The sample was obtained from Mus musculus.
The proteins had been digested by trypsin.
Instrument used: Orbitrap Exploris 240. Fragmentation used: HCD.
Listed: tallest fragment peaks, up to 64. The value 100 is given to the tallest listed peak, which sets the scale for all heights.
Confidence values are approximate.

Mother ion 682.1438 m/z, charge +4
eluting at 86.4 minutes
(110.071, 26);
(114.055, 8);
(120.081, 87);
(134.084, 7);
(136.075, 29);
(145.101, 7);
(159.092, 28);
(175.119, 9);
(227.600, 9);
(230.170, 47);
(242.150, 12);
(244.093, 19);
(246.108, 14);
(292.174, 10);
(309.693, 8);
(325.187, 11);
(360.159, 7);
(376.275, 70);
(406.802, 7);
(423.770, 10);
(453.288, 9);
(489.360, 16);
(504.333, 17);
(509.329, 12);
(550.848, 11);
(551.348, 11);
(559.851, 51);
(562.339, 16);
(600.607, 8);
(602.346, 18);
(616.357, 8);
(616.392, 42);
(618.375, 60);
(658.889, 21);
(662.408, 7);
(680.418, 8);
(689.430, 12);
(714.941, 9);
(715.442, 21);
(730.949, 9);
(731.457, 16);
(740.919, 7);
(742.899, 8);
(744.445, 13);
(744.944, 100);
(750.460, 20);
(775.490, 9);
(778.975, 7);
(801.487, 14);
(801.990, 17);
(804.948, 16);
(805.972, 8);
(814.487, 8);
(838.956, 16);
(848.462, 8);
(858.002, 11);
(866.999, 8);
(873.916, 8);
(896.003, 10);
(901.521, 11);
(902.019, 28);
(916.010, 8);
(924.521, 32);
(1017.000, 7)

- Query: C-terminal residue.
  Lysine (K)

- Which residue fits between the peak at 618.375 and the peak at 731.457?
  With a residue mass of 113.084, leucine or isoleucine (L/I) matches the gap of 113.082.

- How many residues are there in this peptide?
  The peptide has 17 residues.

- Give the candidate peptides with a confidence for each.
  (+229.16)-GK(+229.16)PYLTLEQLMDFINQK(+229.16), firm

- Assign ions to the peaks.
  376.275 [y1], 504.333 [y2], 618.375 [y3], 309.693 [y3(2+)], 731.457 [y4], 509.329 [b5(2+)], 559.851 [b6(2+)], 616.392 [b7(2+)], 744.944 [b9(2+)], 801.487 [b10(2+)], 866.999 [b11(2+)], 924.521 [b12(2+)], 550.848 [b6-H2O(2+)], 858.002 [b11-H2O(2+)], 916.010 [b12-NH3(2+)], 242.150 [internal QL], 360.159 [internal LMD], 120.081 [Imm-F], 136.075 [Imm-Y], 230.170 [cleaved tag], 551.348 [b6-H2O(2+) M+1], 801.990 [b10(2+) M+1]